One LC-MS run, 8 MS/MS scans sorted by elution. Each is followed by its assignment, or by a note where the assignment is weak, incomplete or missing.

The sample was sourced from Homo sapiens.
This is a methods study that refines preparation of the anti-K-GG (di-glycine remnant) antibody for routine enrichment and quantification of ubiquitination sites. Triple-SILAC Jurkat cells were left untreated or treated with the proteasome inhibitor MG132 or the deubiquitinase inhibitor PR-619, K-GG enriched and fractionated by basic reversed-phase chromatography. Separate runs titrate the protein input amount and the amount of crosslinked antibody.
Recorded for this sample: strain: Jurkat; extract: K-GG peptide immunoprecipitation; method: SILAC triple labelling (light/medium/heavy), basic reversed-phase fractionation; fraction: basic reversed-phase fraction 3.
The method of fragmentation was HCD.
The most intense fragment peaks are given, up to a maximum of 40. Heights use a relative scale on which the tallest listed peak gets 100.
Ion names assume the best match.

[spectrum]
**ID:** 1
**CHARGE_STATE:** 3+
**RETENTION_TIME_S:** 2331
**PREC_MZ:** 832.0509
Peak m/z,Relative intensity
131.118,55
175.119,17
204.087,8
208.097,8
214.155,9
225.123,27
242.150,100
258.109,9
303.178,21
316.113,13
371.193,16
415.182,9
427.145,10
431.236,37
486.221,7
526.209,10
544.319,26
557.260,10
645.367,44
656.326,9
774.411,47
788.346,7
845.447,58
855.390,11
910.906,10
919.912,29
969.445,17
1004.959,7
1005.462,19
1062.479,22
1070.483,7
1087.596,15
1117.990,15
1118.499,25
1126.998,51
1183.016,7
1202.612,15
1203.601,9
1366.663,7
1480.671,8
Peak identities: a2 = 214.16 | b2-NH3 = 225.12 | b2 = 242.15 | b3 = 371.19 | b4 = 486.22 | y9++ = 544.32 | b5 = 557.26 | b6 = 656.33 | y14++ = 855.39 | y15-H2O++ = 910.91 | y15++ = 919.91 | y16++ = 969.45 | y17++ = 1004.96 | y18++ = 1062.48 | y9 = 1087.60 | y19-H2O++ = 1117.99 | y19-NH3++ = 1118.50 | y19++ = 1127.00 | y10 = 1202.61
Candidate: LQEDAVENDDYDKAETLQQ[Deamidated]RL
Est. probability: 0.45
Close rivals: LQEDAVENDDYDKAETLQ[Deamidated]QRL (0.35); LQEDAVEN[Deamidated]DDYDKAETLQQRL (0.10)
The fragments leave the site open.
Neutral mass: 2493.131 Da

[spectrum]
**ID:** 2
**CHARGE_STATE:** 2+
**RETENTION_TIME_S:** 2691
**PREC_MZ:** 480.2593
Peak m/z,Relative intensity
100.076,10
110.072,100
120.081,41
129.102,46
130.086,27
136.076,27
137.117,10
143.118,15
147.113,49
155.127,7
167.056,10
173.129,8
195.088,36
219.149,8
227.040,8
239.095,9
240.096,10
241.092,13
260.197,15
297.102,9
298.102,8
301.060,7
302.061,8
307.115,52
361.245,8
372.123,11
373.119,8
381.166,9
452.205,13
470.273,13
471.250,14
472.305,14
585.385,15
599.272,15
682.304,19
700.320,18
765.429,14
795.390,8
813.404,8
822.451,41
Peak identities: imm. H = 110.07 | imm. F = 120.08 | y1-H2O = 129.10 | y1-NH3 = 130.09 | y1 = 147.11 | b2 = 195.09 | y2 = 260.20 | y3 = 361.25 | b3 = 381.17 | b4 = 452.21 | prec-H2O++ = 471.25 | b5 = 599.27 | b6-H2O = 682.30 | b6 = 700.32 | y6 = 765.43 | b7-H2O = 795.39 | b7 = 813.40 | y7 = 822.45
Candidate: HGWAFTLK
Est. probability: 0.99
PTMs: none
Theoretical neutral mass: 958.5025 Da
Precursor error: +1.6 ppm
Neutral mass: 958.504 Da

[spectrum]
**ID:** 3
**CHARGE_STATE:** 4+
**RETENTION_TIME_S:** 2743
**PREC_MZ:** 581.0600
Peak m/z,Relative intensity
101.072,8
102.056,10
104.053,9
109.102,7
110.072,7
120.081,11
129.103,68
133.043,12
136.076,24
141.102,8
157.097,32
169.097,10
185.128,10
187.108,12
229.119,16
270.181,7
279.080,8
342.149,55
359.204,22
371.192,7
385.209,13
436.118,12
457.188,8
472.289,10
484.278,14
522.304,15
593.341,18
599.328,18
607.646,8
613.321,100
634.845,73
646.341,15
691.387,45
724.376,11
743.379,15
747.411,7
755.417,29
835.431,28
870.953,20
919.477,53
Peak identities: a2 = 129.10 | b2 = 157.10 | internal IA = 185.13 | b3 = 270.18 | b4 = 385.21 | b5 = 484.28 | y10++ = 599.33 | y16+++ = 613.32 | y11++ = 634.85 | y17+++ = 646.34 | y12++ = 691.39 | y13++ = 755.42 | y14++ = 835.43 | y15++ = 870.95 | y16++ = 919.48
Candidate: GVLDVPAC[Carbamidomethyl]QIAIRPEGKN[Deamidated]NRL
Est. probability: 0.50
Close rivals: GVLDVPAC[Carbamidomethyl]QIAIRPEGKNN[Deamidated]RL (0.40)
The fragments leave the site open.
Neutral mass: 2320.211 Da

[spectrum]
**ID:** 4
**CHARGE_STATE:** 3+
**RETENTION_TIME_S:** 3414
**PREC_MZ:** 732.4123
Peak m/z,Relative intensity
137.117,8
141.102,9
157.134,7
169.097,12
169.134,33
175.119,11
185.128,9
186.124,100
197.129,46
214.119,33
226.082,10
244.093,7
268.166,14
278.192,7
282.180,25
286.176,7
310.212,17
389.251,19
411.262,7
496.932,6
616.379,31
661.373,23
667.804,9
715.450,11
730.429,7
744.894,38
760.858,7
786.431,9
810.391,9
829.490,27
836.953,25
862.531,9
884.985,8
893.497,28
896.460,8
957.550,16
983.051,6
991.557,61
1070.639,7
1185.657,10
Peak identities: a2 = 186.12 | b2 = 214.12 | y18+++ = 661.37 | y14++ = 786.43 | y15++ = 836.95 | y16-NH3++ = 884.99 | y16++ = 893.50 | y18-NH3++ = 983.05 | y18++ = 991.56
Candidate: NVPVITGSKDLQNVN[Deamidated]ITLRI
Est. probability: 0.50
Close rivals: NVPVITGSKDLQN[Deamidated]VNITLRI (0.05); none of these (0.45)
The fragments leave the site open.
Neutral mass: 2194.215 Da

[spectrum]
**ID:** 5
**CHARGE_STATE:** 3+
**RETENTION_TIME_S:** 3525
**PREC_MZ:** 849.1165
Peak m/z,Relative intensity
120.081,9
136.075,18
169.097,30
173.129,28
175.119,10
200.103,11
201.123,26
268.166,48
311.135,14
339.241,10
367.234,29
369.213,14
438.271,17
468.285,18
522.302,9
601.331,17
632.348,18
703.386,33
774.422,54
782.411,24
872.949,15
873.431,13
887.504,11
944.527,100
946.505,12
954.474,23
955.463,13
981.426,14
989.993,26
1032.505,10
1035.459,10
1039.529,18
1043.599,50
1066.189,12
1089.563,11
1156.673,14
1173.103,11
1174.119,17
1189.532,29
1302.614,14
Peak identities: imm. Y = 136.08 | a2 = 173.13 | b2 = 201.12 | b4 = 369.21 | b5 = 468.29 | y10++ = 522.30 | internal PAVVAY = 601.33 | y22+++ = 782.41 | y16++ = 872.95 | y8 = 887.50 | y9 = 944.53 | y17++ = 954.47 | y18++ = 989.99 | y19++ = 1039.53 | y10 = 1043.60 | y11 = 1156.67 | y22++ = 1173.10
Candidate: VTPAVVAYSENEEIVGLAAKQ[Deamidated]SRI
Est. probability: 0.90
PTMs: deamidation on Q21
Theoretical neutral mass: 2544.3435 Da
Precursor error: -6.2 ppm
Neutral mass: 2544.328 Da

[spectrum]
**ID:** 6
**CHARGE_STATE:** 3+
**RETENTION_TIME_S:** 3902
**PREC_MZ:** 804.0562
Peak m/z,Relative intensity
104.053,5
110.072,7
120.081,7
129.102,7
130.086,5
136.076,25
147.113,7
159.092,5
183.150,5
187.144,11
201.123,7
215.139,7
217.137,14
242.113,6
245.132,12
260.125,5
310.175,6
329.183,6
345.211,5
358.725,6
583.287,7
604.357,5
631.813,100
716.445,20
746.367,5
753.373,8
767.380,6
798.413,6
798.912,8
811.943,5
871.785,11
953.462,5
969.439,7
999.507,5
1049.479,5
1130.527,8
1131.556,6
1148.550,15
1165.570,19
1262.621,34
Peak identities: imm. M = 104.05 | y1-H2O = 129.10 | y1-NH3 = 130.09 | imm. Y = 136.08 | y1 = 147.11 | imm. W = 159.09 | internal VT = 201.12 | internal ML-CO = 217.14 | internal ML = 245.13 | y2 = 310.18 | y9++ = 583.29 | y10++ = 631.81 | b6 = 746.37 | y5 = 753.37 | y7 = 969.44 | b9 = 1049.48 | b10-H2O = 1130.53 | b10 = 1148.55 | y9 = 1165.57 | y10 = 1262.62
Candidate: [Carbamyl]-AMLVC[Carbamidomethyl]KSESVPPVTDWAWYK
Est. probability: 0.90
PTMs: carbamylation on the N-terminus and carbamidomethylation on C5
Theoretical neutral mass: 2409.1497 Da
Precursor error: -1.2 ppm
Neutral mass: 2409.147 Da

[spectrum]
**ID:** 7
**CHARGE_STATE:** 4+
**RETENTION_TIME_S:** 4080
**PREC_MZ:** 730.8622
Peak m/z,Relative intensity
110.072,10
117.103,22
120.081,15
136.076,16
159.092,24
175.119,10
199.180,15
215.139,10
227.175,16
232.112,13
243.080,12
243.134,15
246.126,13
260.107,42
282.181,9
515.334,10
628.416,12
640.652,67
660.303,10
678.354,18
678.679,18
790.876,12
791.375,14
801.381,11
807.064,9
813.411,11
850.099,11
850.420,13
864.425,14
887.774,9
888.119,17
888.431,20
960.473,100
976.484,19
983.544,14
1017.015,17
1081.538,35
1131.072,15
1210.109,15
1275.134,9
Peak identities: imm. Y = 136.08 | internal IL-CO = 199.18 | internal LE-CO = 215.14 | internal IL = 227.18 | a2 = 232.11 | internal LE = 243.13 | b2 = 260.11 | y15+++ = 640.65 | b6 = 660.30 | y16+++ = 678.35 | y12++ = 791.38 | y20+++ = 807.06 | y21+++ = 850.10 | y22+++ = 887.77 | y15++ = 960.47 | y16++ = 1017.02 | y17++ = 1081.54 | y18++ = 1131.07 | y20++ = 1210.11
Candidate: VC[Carbamidomethyl]LESAVELPKILC[Carbamidomethyl]Q[Deamidated]EEQDAYRRI
Est. probability: 0.45
Close rivals: VC[Carbamidomethyl]LESAVELPKILC[Carbamidomethyl]QEEQ[Deamidated]DAYRRI (0.45)
The fragments leave the site open.
Neutral mass: 2919.420 Da

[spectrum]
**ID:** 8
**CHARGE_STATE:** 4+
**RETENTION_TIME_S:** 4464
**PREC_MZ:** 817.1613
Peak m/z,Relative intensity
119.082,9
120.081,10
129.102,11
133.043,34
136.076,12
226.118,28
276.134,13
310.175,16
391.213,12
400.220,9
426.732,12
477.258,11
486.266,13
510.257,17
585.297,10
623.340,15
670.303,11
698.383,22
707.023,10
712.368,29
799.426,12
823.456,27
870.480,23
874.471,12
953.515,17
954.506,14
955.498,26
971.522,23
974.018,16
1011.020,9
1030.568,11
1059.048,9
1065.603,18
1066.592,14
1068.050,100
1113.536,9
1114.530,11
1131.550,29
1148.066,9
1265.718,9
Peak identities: imm. C(cam) = 133.04 | imm. Y = 136.08 | b2-H2O = 226.12 | b8-H2O++ = 391.21 | b8++ = 400.22 | b9-H2O++ = 426.73 | b10-H2O++ = 477.26 | b10++ = 486.27 | b6 = 585.30 | y5 = 623.34 | b7 = 698.38 | y19+++ = 712.37 | b8 = 799.43 | b9 = 870.48 | b10-H2O = 953.52 | b10-NH3 = 954.51 | b10 = 971.52 | y18-NH3++ = 1011.02 | y19-H2O++ = 1059.05 | y19++ = 1068.05 | b11-H2O = 1113.54 | b11-NH3 = 1114.53 | b11 = 1131.55 | y20++ = 1148.07
Candidate: DKGGINLTATC[Carbamidomethyl]PQ[Deamidated]SELDAETVKSILAEYKI
Est. probability: 0.55
Close rivals: none of these (0.45)
Neutral mass: 3264.616 Da